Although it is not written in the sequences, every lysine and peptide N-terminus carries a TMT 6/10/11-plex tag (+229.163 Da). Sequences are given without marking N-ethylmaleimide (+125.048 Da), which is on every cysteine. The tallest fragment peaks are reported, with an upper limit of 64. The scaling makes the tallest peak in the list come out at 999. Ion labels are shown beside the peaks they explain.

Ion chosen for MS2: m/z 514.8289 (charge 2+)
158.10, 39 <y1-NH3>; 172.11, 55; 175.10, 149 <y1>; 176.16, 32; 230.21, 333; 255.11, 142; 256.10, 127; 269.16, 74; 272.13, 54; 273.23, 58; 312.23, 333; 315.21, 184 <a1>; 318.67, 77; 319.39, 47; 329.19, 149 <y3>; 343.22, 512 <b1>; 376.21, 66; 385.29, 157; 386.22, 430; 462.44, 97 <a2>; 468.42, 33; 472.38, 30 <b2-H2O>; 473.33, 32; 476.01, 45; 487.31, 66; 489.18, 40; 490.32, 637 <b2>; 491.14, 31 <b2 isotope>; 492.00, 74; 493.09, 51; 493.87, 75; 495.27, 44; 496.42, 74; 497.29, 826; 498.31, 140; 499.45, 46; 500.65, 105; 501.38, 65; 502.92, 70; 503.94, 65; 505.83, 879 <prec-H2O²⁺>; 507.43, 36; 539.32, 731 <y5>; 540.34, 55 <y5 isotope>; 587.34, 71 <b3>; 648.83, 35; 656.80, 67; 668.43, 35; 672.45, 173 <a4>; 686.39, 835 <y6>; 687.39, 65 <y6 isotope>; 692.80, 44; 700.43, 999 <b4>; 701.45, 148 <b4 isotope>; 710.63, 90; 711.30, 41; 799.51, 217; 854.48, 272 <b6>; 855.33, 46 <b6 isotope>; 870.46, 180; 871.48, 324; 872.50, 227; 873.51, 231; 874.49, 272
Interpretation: LFPLPGR (90%)
Elemental formula: C47[13C]4H82N11[15N]O10 | Error: +5.0 ppm | Intensity explained: 52% | Bond coverage: 5 of 6 | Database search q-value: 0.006 | Protein match: Multiple epidermal growth factor-like domains protein 8 (Megf8, P60882) | Location: 791-797 | Taxon: Mus musculus | Precursor neutral mass: 1027.643 Da

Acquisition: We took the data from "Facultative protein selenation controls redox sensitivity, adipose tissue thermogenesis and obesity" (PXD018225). Sample organism: Mus musculus. The peptides come from proteins digested with trypsin. For these measurements the instrument was LTQ Orbitrap Velos and fragmentation was done by CID. The fragment scans are low resolution (about ±0.5 m/z).